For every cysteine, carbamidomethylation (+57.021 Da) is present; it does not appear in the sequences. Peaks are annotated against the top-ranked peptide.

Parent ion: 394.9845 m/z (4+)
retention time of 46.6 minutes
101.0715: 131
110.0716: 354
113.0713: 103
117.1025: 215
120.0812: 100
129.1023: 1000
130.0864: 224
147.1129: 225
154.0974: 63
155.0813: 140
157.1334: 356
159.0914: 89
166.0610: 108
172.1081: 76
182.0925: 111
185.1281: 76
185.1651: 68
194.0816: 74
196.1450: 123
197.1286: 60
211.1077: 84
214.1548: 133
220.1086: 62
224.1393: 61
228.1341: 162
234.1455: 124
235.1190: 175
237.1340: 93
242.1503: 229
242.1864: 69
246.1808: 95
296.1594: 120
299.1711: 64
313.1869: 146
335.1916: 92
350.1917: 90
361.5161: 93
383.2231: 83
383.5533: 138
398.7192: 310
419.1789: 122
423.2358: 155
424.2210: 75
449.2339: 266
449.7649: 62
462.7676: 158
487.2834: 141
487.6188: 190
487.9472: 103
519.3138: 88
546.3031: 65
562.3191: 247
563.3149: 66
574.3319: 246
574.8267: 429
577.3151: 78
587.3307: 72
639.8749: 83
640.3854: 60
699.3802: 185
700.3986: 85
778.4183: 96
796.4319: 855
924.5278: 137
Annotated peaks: 147.1129 is y1 | 234.1455 is y2 | 335.1916 is y3 | 449.2339 is y4 | 562.3191 is y5 | 699.3802 is y6 | 350.1917 is y6(2+) | 796.4319 is y7 | 398.7192 is y7(2+) | 924.5278 is y8 | 462.7676 is y8(2+) | 519.3138 is y9(2+) | 639.8749 is y11(2+) | 228.1341 is b2 | 299.1711 is b3 | 129.1023 is y1-H2O | 130.0864 is y1-NH3 | 778.4183 is y7-H2O | 574.3319 is y10-H2O(2+) | 574.8267 is y10-NH3(2+) | 211.1077 is b2-NH3 | 157.1334 is internal AL-CO | 185.1281 is internal AL | 214.1548 is internal LQ-CO | 235.1190 is internal PH | 242.1503 is internal LQ | 242.1864 is internal IK | 313.1869 is internal QAL | 101.0715 is imm Q | 110.0716 is imm H
Sequence: VQALQIKPHINTSK
Assignment confidence: 0.99
Modifications: none
Elemental formula: C70H121N21O20
Calculated mass: 1575.9097 Da
Mass error: -0.5 ppm
Share of listed intensity explained: 67%
Backbone bonds with an ion: 11 of 13
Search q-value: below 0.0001
Observed mass: 1575.909 Da

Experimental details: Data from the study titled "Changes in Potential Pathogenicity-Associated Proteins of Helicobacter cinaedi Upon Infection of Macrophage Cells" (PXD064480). The sample material stems from Helicobacter cinaedi CCUG 18818 = ATCC BAA-847. Digestion protease: trypsin. For these measurements the instrument was Q Exactive HF.